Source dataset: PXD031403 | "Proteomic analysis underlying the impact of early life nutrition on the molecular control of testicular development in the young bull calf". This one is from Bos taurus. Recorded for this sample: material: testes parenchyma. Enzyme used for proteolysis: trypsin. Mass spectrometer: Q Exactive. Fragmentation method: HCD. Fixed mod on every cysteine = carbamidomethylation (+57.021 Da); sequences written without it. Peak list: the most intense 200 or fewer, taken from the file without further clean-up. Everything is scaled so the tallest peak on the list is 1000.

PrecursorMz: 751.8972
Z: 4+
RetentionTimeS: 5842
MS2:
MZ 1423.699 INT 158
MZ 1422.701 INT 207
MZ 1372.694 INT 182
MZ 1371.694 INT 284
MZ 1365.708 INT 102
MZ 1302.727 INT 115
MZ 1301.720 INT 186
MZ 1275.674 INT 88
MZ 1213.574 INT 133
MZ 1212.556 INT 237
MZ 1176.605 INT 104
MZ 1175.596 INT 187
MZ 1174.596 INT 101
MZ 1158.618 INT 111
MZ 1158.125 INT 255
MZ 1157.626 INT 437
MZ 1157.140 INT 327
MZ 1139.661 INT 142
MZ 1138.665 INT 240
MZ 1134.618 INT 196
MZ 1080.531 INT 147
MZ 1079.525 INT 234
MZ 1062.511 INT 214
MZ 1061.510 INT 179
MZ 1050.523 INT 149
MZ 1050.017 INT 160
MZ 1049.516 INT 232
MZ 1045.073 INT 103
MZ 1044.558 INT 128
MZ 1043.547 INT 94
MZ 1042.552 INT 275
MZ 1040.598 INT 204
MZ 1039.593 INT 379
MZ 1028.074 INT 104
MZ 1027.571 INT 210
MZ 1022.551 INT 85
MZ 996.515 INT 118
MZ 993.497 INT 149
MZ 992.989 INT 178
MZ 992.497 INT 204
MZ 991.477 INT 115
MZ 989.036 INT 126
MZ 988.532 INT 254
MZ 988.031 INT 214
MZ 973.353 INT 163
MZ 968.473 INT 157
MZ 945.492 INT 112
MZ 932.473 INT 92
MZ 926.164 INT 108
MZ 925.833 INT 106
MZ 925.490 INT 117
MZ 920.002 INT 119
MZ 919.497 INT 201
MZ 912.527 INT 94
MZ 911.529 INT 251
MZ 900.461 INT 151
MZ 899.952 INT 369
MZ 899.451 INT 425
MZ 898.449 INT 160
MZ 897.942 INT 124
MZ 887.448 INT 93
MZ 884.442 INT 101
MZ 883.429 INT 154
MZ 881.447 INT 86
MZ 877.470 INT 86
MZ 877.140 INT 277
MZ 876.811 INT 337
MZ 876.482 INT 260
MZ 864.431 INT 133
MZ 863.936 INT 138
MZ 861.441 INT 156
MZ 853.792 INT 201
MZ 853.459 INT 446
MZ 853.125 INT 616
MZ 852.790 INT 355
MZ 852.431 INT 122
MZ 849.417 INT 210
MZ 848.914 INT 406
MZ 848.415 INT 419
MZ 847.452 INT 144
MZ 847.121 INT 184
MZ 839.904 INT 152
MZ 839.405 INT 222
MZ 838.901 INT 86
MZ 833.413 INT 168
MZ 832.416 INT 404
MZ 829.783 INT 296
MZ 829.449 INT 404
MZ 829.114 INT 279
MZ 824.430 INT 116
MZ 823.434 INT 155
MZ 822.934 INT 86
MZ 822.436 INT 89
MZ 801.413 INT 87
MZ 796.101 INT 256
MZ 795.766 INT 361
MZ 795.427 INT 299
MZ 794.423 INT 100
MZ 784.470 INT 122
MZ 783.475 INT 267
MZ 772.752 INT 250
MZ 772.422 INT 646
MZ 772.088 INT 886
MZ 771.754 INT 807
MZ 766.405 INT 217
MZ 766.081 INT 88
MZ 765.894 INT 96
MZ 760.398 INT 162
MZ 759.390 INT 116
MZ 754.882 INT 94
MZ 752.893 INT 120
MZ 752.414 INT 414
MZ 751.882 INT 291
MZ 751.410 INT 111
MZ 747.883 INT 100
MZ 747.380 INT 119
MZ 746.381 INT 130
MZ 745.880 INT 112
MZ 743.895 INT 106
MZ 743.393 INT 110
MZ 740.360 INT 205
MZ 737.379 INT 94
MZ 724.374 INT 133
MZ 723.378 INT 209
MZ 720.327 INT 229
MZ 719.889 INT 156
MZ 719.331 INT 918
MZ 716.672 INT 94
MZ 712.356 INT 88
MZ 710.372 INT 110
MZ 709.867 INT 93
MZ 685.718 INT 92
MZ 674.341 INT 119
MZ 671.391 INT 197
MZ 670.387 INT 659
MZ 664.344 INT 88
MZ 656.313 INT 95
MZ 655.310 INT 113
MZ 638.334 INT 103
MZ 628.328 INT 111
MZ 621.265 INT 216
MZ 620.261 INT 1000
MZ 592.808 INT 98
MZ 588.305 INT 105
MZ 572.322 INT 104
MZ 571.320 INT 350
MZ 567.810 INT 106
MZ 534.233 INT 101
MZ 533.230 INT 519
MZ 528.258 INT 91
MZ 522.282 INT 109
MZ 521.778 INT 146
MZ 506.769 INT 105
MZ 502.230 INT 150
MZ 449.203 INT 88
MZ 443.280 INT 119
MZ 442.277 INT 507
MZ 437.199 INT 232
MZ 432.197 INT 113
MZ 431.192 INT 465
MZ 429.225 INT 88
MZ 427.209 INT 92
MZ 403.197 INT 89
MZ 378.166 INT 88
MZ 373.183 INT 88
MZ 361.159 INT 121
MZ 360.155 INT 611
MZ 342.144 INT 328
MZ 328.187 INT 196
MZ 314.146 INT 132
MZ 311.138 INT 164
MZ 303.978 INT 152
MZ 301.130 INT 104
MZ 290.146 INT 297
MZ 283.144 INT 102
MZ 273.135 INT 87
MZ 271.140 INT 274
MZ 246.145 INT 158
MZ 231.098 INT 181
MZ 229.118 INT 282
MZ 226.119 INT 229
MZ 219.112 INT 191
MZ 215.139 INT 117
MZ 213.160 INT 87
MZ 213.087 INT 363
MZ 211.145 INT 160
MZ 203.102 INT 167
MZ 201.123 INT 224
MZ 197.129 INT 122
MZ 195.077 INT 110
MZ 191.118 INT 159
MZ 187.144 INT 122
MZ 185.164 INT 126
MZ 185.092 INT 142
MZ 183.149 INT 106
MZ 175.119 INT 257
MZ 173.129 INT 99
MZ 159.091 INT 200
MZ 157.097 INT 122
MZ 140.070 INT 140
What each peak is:
175.119 y1
203.102 a2
213.087 b2-H2O
231.098 b2
360.155 b3-H2O
361.159 b3-H2O isotope
378.166 b3
431.192 b4-H2O
432.197 b4-H2O isotope
442.277 y4
443.280 y4 isotope
449.203 b4
502.230 b5-H2O
571.320 y5
572.322 y5 isotope
670.387 y6
671.391 y6 isotope
719.889 y12++
771.754 y20+++
772.088 y20+++ isotope
772.422 y20+++ 2nd isotope
772.752 y20+++ 3rd isotope
783.475 y7
795.427 y21+++
795.766 y21+++ isotope
796.101 y21+++ 2nd isotope
829.114 y22+++
829.449 y22+++ isotope
829.783 y22+++ 2nd isotope
852.431 b16++
852.790 y23+++
853.125 y23+++ isotope
853.459 y23+++ 2nd isotope
853.792 y23+++ 3rd isotope
876.482 y24+++
876.811 y24+++ isotope
877.140 y24+++ 2nd isotope
877.470 y24+++ 3rd isotope
887.448 b24+++
911.529 y8
912.527 y8 isotope
919.497 y16++
920.002 y16++ isotope
925.490 y25+++
925.833 y25+++ isotope
926.164 y25+++ 2nd isotope
988.031 y17++
988.532 y17++ isotope
989.036 y17++ 2nd isotope
1022.551 y9-NH3
1039.593 y9
1040.598 y9 isotope
1044.558 y18++
1138.665 y10
1139.661 y10 isotope
1157.140 y20++
1301.720 y11
1302.727 y11 isotope
Proposed sequence: ETFAATAPQLHSNVVHYVQQIVEPLGR 99%
Precursor error: +1.0 ppm | Explained intensity: 39% | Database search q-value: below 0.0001 | Neutral mass: 3003.560 Da | Order taken from the database: E1-T2, P8-Q9, S12-V15, L25-G26
Likely interfering peptide: GVNWAAFHPTMPLIVSGADDR/3 at m/z 752.04, with b2 157.097, b3 271.140, y2 290.146, b5 528.258, y5 533.230, y6 620.261, y7 719.331, y8 832.416, y10 1042.552, b11 1212.556, y13 1371.694, b13 1422.701